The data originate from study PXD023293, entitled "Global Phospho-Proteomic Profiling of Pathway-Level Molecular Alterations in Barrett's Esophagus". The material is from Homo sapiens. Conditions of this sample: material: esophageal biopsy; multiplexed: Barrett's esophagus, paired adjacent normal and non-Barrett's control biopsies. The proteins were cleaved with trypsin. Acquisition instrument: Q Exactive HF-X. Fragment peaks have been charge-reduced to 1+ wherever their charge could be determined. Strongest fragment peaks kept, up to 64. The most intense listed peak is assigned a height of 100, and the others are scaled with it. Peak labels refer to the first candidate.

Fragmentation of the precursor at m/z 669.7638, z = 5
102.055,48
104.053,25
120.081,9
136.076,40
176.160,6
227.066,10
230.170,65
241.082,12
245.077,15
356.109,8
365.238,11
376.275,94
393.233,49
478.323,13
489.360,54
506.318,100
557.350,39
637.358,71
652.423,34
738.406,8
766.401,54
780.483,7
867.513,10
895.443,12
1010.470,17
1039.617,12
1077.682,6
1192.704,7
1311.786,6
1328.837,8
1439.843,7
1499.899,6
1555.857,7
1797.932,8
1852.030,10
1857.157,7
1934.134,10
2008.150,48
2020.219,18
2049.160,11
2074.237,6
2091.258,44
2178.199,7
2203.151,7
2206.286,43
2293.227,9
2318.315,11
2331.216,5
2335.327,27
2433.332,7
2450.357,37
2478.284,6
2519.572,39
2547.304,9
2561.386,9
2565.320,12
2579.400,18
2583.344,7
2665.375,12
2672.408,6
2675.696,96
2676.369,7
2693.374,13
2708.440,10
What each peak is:
mz,ion
376.275,y1
489.360,y2
652.423,y3
780.483,y4
867.513,y5
1499.899,y8
1857.157,y9
2020.219,y10
2091.258,y11
2206.286,y12
2335.327,y13
2450.357,y14
2579.400,y15
2708.440,y16
393.233,b1
506.318,b2
637.358,b3
766.401,b4
895.443,b5
1010.470,b6
2203.151,b12
2331.216,b13
2478.284,b14
2565.320,b15
2693.374,b16
2074.237,y11-NH3
2318.315,y13-NH3
2433.332,y14-NH3
2561.386,y15-H2O
2547.304,b15-H2O
2676.369,b16-NH3
365.238,a1
478.323,a2
738.406,a4
2665.375,a16
227.066,internal-ED-H2O
245.077,internal-ED
102.055,imm E
104.053,imm M
120.081,imm F
136.076,imm Y
230.170,intact tag
Best match: (tmt)-YLMEEDEDAYK(tmt)K(tmt)QFSQYIK(tmt) [very high]
Mods: a TMT 6/10/11-plex tag on the N-terminus, a TMT 6/10/11-plex tag on K11, a TMT 6/10/11-plex tag on K12 and a TMT 6/10/11-plex tag on K19; Chemical formula: C142[13C]16H242N28[15N]4O44S; Monoisotopic mass: 3343.7822 Da; Intensity explained: 74%; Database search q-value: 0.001; Protein: Large ribosomal subunit protein uL18 (RPL5, P46777); Location: 210-228; Organism: Homo sapiens; Stretches of unproven order: none